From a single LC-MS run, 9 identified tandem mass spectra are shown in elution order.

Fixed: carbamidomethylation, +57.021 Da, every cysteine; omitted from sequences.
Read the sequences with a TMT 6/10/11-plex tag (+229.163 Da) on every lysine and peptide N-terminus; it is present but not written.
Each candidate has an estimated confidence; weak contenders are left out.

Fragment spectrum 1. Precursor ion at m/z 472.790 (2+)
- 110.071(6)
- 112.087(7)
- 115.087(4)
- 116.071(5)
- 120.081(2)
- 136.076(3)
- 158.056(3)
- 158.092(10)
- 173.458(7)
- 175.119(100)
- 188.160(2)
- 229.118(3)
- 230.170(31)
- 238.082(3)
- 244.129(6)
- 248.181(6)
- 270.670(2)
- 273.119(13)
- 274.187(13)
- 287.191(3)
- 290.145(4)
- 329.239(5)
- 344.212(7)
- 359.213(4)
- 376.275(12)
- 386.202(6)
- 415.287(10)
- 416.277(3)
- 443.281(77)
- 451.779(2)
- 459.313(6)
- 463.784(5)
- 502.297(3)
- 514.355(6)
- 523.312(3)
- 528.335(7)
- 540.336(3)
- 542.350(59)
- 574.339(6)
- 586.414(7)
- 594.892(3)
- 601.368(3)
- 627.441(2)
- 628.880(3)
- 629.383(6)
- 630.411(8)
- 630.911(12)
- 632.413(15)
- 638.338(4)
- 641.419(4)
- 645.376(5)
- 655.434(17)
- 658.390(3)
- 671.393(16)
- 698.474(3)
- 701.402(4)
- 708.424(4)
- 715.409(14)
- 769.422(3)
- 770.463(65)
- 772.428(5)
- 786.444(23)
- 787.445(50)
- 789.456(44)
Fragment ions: 175.119 y1 +R; 290.145 y2 +D; 502.297 y4 +VL; 601.368 y5 +V; 658.390 y6 +G; 287.191 b1 +G; 344.212 b2 +G; 443.281 b3 +V; 542.350 b4 +V; 655.434 b5 +L; 770.463 b6 +D; 158.092 y1-17; 273.119 y2-17; 386.202 y3-17; 415.287 a3; 514.355 a4; 627.441 a5; 463.784 p-18^2+; 229.118 int. LD; 112.087 Imm-R-17; 230.170 intact tag
Top candidate: GGVVLDR
Conf.: firm
PTMs: only the fixed ones | From protein: Dynein axonemal heavy chain 2 (DNAH2, Q9P225)

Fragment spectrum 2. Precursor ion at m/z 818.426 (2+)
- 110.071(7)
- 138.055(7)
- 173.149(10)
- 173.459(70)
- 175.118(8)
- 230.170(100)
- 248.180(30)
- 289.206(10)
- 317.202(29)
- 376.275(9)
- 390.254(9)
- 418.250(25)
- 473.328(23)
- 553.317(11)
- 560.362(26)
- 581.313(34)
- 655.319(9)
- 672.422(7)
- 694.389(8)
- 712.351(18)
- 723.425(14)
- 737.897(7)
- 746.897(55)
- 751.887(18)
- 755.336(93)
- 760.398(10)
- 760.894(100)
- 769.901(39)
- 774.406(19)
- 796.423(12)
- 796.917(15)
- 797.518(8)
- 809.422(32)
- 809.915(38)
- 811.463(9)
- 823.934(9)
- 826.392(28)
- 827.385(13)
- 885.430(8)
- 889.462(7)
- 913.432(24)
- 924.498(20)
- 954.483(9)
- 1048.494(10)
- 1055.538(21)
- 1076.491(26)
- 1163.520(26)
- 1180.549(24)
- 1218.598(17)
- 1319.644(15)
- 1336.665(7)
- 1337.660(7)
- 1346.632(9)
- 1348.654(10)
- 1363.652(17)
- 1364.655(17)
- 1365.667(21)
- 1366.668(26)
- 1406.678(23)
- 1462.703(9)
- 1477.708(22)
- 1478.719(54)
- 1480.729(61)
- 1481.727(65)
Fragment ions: 473.328 y2 +KP; 560.362 y3 +S; 723.425 y4 +Y; 924.498 y6 +NS; 1055.538 y7 +M; 1218.598 y8 +Y; 1319.644 y9 +T; 317.202 b1 +S; 418.250 b2 +T; 581.313 b3 +Y; 712.351 b4 +M; 826.392 b5 +N; 913.432 b6 +S; 1076.491 b7 +Y; 1163.520 b8 +S; 760.894 b9^2+ +K; 751.887 b9-18^2+; 289.206 a1; 390.254 a2; 553.317 a3; 885.430 a6; 1048.494 a7; 809.422 p-18^2+; 809.915 p-17^2+; 230.170 intact tag
Top candidate: STYMNSYSKP
Conf.: firm
PTMs: only the fixed ones | From protein: Cilia- and flagella-associated protein 68 (CFAP68, Q9H5F2)

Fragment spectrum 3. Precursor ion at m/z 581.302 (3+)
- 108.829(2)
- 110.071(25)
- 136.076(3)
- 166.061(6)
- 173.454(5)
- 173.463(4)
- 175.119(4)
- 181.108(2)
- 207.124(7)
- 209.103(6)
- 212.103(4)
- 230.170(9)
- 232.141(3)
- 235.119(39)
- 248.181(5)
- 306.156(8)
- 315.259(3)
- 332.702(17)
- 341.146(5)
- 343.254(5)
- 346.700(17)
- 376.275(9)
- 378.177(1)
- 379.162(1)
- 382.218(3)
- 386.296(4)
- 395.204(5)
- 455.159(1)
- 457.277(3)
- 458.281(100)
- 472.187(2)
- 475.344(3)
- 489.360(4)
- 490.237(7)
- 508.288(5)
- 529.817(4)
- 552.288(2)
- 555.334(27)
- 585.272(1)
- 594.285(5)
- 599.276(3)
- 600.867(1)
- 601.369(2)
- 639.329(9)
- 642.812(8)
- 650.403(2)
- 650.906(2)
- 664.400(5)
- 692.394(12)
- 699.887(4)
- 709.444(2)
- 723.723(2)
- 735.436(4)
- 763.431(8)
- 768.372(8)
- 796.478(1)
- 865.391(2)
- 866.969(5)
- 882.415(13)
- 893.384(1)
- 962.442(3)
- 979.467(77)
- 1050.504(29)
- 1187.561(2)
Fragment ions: 175.119 y1 +R; 232.141 y2 +G; 395.204 y3 +Y; 508.288 y4 +L; 639.329 y5 +M; 768.372 y6 +E; 882.415 y7 +N; 979.467 y8 +P; 490.237 y8^2+; 1050.504 y9 +A; 1187.561 y10 +H; 594.285 y10^2+; 642.812 y11^2+ +P; 343.254 b1 +I; 458.281 b2 +D; 555.334 b3 +P; 692.394 b4 +H; 346.700 b4^2+; 763.431 b5 +A; 382.218 b5^2+; 552.288 b8^2+ +PNE; 378.177 y3-17; 865.391 y7-17; 962.442 y8-17; 315.259 a1; 664.400 a4; 735.436 a5; 181.108 int. HA-28; 207.124 int. PH-28; 209.103 int. HA; 212.103 int. PN; 235.119 int. PH; 306.156 int. PHA; 341.146 int. PNE; 472.187 int. PNEM; 585.272 int. PNEML; 110.071 Imm-H; 136.076 Imm-Y; 230.170 intact tag
Top candidate: IDPHAPNEMLYGR
Conf.: firm
PTMs: only the fixed ones | From protein: Glutathione S-transferase LANCL1 (LANCL1, O43813)

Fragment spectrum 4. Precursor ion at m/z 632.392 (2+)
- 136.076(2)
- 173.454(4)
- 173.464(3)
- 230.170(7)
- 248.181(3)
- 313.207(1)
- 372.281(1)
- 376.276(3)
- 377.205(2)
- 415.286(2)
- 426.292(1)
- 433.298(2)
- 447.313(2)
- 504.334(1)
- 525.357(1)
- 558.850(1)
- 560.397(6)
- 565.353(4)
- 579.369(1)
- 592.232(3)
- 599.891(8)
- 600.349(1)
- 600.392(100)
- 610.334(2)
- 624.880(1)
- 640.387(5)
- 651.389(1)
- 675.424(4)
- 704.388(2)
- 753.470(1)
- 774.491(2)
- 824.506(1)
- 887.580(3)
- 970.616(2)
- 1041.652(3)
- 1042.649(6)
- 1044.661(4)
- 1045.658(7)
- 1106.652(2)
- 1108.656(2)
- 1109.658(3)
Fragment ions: 376.276 y1 +K; 447.313 y2 +A; 560.397 y3 +L; 675.424 y4 +D; 774.491 y5 +V; 887.580 y6 +L; 377.205 b1 +M[Oxidation]; 704.388 b4 +LVD; 426.292 b2-64; 525.357 b3-64; 640.387 b4-64; 753.470 b5-64; 824.506 b6-64; 600.392 p-64^2+; 230.170 intact tag
Top candidate: M[Oxidation]LVDLAK
Conf.: good
PTMs: oxidation on M1 | From protein: Glucose-6-phosphate isomerase (GPI, P06744)

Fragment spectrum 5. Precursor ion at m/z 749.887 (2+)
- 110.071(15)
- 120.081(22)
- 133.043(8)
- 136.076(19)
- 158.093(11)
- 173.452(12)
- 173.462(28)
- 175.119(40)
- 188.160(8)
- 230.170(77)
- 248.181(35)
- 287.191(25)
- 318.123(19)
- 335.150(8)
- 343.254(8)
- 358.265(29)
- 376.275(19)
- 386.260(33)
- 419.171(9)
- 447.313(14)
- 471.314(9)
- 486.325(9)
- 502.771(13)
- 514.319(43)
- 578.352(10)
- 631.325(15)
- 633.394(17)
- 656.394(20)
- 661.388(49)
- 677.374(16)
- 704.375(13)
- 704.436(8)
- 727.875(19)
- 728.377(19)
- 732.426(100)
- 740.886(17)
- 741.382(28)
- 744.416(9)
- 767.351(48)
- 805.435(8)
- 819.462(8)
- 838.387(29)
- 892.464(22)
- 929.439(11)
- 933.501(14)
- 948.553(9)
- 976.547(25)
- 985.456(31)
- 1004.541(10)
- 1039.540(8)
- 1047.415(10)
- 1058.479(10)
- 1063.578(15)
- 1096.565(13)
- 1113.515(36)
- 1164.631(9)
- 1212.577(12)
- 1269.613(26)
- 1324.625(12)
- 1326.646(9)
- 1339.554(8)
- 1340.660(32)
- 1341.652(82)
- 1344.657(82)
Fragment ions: 175.119 y1 +R; 335.150 y2 +C; 767.351 y6; 838.387 y7 +A; 985.456 y8 +F; 1113.515 y9 +Q; 1212.577 y10 +V; 287.191 b1 +G; 386.260 b2 +V; 514.319 b3 +Q; 661.388 b4 +F; 732.426 b5 +A; 976.547 b7 +PF; 1063.578 b8 +S; 1164.631 b9 +T; 158.093 y1-17; 318.123 y2-17; 419.171 y3-17; 358.265 a2; 486.325 a3; 633.394 a4; 948.553 a7; 740.886 p-18^2+; 120.081 Imm-F; 133.043 Imm-C(cam); 230.170 intact tag; 741.382 p-18^2+ isotope
Top candidate: GVQFAPFSTCR
Conf.: firm
PTMs: only the fixed ones | From protein: Alkyldihydroxyacetonephosphate synthase, peroxisomal (AGPS, O00116)

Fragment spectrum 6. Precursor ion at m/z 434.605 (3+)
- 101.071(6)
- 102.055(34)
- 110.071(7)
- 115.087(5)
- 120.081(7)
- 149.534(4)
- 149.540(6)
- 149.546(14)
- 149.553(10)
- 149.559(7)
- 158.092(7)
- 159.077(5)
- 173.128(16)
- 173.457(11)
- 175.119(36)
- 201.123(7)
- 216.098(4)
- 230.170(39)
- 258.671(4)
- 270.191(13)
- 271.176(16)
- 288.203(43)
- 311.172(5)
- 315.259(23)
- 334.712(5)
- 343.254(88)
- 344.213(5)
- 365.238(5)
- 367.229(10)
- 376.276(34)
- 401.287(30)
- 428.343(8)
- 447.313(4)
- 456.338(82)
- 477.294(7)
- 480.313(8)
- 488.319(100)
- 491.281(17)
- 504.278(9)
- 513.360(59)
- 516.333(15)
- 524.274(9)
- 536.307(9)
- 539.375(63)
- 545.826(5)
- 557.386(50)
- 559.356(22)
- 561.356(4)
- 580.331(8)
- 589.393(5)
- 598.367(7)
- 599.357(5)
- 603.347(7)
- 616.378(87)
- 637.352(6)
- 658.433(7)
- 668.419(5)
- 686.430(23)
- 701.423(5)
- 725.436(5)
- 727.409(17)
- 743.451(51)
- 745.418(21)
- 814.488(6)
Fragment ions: 175.119 y1 +R; 288.203 y2 +L; 401.287 y3 +I; 488.319 y4 +S; 559.356 y5 +A; 616.378 y6 +G; 745.418 y7 +E; 343.254 b1 +I; 456.338 b2 +I; 557.386 b3 +T; 686.430 b4 +E; 743.451 b5 +G; 814.488 b6 +A; 158.092 y1-17; 270.191 y2-18; 271.176 y2-17; 598.367 y6-18; 727.409 y7-18; 539.375 b3-18; 668.419 b4-18; 725.436 b5-18; 315.259 a1; 428.343 a2; 658.433 a4; 159.077 int. AS; 173.128 int. SI-28; 201.123 int. SI; 216.098 int. GAS; 102.055 Imm-E; 230.170 intact tag
Top candidate: IITEGASILR
Conf.: firm
PTMs: only the fixed ones | From protein: Protein phosphatase 3 catalytic subunit alpha (PPP3CA, Q08209)

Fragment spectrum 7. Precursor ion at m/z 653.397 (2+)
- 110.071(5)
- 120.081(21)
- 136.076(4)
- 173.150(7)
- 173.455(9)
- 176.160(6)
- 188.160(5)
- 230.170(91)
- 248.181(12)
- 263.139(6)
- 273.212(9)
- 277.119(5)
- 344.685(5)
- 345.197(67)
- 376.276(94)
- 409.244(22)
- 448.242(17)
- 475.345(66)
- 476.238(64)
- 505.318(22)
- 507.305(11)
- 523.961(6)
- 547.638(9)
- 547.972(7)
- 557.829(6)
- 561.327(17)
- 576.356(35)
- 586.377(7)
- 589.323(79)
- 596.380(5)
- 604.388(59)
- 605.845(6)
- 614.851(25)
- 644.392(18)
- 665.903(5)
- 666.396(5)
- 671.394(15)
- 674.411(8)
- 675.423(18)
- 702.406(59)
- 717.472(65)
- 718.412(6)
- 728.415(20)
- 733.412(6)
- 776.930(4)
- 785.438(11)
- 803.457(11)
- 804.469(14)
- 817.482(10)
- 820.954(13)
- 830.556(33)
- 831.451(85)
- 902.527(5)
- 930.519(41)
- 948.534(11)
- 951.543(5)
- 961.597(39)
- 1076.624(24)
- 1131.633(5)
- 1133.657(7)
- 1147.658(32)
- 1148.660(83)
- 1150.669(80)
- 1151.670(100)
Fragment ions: 376.276 y1 +K; 475.345 y2 +V; 604.388 y3 +E; 717.472 y4 +L; 830.556 y5 +L; 961.597 y6 +M; 345.197 b1 +D; 476.238 b2 +M; 589.323 b3 +L; 702.406 b4 +L; 831.451 b5 +E; 930.519 b6 +V; 586.377 y3-18; 448.242 a2; 561.327 a3; 674.411 a4; 803.457 a5; 902.527 a6; 644.392 p-18^2+; 230.170 intact tag
Top candidate: DMLLEVK
Conf.: firm
PTMs: only the fixed ones | From protein: Hexokinase-1 (HK1, P19367)

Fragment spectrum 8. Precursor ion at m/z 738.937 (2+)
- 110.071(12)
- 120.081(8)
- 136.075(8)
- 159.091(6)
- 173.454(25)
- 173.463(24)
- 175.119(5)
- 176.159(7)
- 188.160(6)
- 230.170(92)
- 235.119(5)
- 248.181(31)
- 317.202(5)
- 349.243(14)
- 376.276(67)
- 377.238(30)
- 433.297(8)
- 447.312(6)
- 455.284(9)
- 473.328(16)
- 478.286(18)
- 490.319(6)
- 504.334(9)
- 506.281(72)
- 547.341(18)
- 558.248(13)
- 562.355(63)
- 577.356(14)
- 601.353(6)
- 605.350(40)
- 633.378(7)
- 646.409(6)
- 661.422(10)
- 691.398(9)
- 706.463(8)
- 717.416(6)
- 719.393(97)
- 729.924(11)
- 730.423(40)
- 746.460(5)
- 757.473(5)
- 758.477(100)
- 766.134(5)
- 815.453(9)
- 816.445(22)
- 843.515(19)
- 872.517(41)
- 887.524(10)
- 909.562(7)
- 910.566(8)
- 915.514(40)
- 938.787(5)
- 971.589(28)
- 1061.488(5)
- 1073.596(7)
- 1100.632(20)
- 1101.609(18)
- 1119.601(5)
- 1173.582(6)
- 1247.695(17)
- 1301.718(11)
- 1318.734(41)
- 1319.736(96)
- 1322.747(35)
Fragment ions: 376.276 y1 +K; 562.355 y2 +W; 661.422 y3 +V; 758.477 y4 +P; 872.517 y5 +N; 971.589 y6 +V; 1100.632 y7 +E; 377.238 b1 +F; 506.281 b2 +E; 605.350 b3 +V; 719.393 b4 +N; 816.445 b5 +P; 915.514 b6 +V; 349.243 a1; 478.286 a2; 577.356 a3; 691.398 a4; 887.524 a6; 729.924 p-18^2+; 730.423 p-17^2+; 120.081 Imm-F; 159.091 Imm-W; 230.170 intact tag
Top candidate: FEVNPVWK
Conf.: firm
PTMs: only the fixed ones | From protein: CTP synthase 1 (CTPS1, P17812)

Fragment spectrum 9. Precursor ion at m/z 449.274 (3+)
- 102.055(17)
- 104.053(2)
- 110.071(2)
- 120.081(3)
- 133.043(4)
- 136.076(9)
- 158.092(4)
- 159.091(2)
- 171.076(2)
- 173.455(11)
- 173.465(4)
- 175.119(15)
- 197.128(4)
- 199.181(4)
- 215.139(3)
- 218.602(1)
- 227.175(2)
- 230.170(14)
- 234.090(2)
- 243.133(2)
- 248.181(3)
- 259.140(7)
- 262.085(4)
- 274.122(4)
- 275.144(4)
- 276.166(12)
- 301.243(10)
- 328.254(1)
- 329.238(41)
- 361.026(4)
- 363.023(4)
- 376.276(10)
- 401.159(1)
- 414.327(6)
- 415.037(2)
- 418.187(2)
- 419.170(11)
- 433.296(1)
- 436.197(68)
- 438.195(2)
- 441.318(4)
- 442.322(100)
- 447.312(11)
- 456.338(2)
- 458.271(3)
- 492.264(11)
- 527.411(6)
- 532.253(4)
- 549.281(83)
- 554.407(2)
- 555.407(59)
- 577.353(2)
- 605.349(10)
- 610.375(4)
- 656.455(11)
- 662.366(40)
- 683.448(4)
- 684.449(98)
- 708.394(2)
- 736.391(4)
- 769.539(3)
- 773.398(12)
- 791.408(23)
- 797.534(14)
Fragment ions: 175.119 y1 +R; 276.166 y2 +T; 436.197 y3 +C; 218.602 y3^2+; 549.281 y4 +L; 275.144 y4^2+; 662.366 y5 +I; 791.408 y6 +E; 329.238 b1 +V; 442.322 b2 +L; 555.407 b3 +I; 684.449 b4 +E; 797.534 b5 +I; 158.092 y1-17; 259.140 y2-17; 418.187 y3-18; 419.170 y3-17; 532.253 y4-17; 773.398 y6-18; 301.243 a1; 414.327 a2; 527.411 a3; 656.455 a4; 769.539 a5; 199.181 int. LI-28; 215.139 int. IE-28; 227.175 int. LI; 234.090 int. CT-28; 243.133 int. IE; 262.085 int. CT; 274.122 int. LC; 102.055 Imm-E; 133.043 Imm-C(cam); 230.170 intact tag
Top candidate: VLIEILCTR
Conf.: firm
PTMs: only the fixed ones | From protein: Annexin A7 (ANXA7, P20073)

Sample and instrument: Source species: Homo sapiens. The sample: material: sperm from semen; clinical group: normal. Proteolytic enzyme: trypsin. The instrument was Orbitrap Fusion, and the fragmentation method was HCD.